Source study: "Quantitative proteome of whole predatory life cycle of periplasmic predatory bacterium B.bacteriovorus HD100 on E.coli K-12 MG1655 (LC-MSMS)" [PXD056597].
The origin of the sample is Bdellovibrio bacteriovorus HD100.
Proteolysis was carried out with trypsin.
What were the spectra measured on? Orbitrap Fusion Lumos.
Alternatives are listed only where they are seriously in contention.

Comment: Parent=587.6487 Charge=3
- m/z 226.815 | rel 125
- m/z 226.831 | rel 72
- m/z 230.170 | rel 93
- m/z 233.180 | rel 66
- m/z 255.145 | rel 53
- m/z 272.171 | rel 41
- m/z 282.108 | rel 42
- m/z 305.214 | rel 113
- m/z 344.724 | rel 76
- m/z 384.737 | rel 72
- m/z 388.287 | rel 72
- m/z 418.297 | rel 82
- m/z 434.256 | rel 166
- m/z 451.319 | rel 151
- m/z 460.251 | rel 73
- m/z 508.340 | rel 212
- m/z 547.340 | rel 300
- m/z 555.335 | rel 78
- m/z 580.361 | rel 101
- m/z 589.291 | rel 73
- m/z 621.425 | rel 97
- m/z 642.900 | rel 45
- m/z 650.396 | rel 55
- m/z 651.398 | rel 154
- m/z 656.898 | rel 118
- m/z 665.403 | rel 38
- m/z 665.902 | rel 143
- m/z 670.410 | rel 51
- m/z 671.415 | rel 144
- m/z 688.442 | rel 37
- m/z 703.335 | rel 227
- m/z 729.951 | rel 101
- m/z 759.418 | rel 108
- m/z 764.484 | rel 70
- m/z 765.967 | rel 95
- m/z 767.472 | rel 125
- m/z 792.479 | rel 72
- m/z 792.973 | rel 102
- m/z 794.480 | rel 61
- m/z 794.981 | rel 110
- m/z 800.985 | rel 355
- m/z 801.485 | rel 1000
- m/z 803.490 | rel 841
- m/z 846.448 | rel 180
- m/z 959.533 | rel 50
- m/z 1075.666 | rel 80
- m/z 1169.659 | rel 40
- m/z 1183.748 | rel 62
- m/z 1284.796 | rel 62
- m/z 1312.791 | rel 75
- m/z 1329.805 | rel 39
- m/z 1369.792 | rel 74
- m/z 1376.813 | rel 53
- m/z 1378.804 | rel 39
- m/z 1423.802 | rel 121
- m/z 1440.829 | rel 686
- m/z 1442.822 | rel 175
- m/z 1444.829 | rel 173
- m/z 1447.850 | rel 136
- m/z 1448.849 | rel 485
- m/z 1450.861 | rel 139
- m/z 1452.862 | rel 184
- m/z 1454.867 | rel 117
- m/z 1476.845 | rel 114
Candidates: {"(tmtpro)-EIPDSIVNESTPR": "probable"}
PTMs: a TMTpro tag on the N-terminus | Chemical formula: C69[13C]7H126N18[15N]2O27 | Theoretical neutral mass: 1759.9277 Da | Precursor mass error: -1.9 ppm | Share of listed intensity explained: 15% | Cleavages seen: 9 of 12 | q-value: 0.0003 | Protein: Ppx protein (ppx, Q6MMU8) | Location: 72-84 | Observed mass: 1759.924 Da
Ions assigned: 255.145 y(2)-NH3, 272.171 y(2), 305.214 cleaved tag, 434.256 b(1), 460.251 y(4), 547.340 b(2), 589.291 y(5), 703.335 y(6), 759.418 b(4), 846.448 b(5), 959.533 b(6)
Probable co-eluting peptide: (tmtpro)-LNRPLTLAEK(tmtpro) [z=3] - 451.319 y(1), 580.361 y(2), 651.398 y(3), 688.442 b(3), 764.484 y(4), 1075.666 y(7), 1183.748 b(8), 1312.791 b(9)